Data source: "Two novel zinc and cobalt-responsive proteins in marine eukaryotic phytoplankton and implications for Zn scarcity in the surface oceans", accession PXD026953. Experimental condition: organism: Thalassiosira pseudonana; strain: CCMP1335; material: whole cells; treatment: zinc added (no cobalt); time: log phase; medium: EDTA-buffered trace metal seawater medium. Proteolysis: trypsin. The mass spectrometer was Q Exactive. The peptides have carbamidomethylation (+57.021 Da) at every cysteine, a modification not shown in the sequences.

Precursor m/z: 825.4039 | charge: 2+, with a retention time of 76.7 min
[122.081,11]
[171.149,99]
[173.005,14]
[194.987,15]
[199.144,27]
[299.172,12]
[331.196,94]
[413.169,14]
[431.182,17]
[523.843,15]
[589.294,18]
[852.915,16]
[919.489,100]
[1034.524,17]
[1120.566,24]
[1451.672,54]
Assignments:
- a(2), 171.149
- b(2), 199.144
- y(3), 331.196
- internal-PTYNL, 589.294
- y(8), 919.489
- y(10), 1120.566
- y(13), 1451.672
Top hit: VVDDTSNPTYNLPSK
Estimated confidence: highly likely, 90%
Formula: C71H112N18O27
Intensity explained: 76%
Backbone bonds with an ion: 4 of 14
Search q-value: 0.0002
Source protein: FAD-binding PCMH-type domain-containing protein (THAPSDRAFT_bd1810, B8LE89)
Residues the ladder does not order: D3-T5, S6-N7, P8-L12, P13-K15